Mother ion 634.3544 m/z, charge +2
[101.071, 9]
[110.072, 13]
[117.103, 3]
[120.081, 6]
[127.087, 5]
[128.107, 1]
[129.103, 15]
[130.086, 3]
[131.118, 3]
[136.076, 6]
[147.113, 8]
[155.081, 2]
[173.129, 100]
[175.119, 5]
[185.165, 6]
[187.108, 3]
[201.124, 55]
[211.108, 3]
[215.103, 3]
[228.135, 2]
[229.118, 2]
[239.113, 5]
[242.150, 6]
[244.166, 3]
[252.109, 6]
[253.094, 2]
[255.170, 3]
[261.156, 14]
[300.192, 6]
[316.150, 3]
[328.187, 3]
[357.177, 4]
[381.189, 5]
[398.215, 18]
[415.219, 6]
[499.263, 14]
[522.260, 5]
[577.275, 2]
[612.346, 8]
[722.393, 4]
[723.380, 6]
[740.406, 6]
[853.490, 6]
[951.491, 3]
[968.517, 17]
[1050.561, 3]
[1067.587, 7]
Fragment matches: 173.129 [a2] | 201.124 [b2] | 398.215 [y3] | 968.517 [y8] | 129.103 [y1-H2O] | 261.156 [y2] | 499.263 [y4] | 110.072 [imm H] | 101.071 [imm Q] | 612.346 [y5] | 147.113 [y1] | 1067.587 [y9] | 252.109 [internal HN] | 853.490 [y7] | 740.406 [y6] | 723.380 [y6-NH3] | 415.219 [b4] | 300.192 [b3] | 242.150 [internal LQ] | 239.113 [internal TH] | 381.189 [y3-NH3] | 357.177 [internal DLQ] | 722.393 [y6-H2O] | 328.187 [internal LVD] | 215.103 [internal VD] | 130.086 [y1-NH3] | 187.108 [internal VD-CO] | 1050.561 [y9-NH3] | 951.491 [y8-NH3] | 229.118 [internal DL]
Leading candidate: SLVDLQLTHNK [secure]
Modified residues: none
Chemical formula: C55H94N16O18
Theoretical neutral mass: 1266.6932 Da
Bond coverage: 9 of 10
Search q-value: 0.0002

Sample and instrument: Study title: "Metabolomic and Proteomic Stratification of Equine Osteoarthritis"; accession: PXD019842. Biological source: Equus caballus. Experimental condition: material: synovial fluid; extract: ProteoMiner depleted. Digested with trypsin. Recorded on Q Exactive.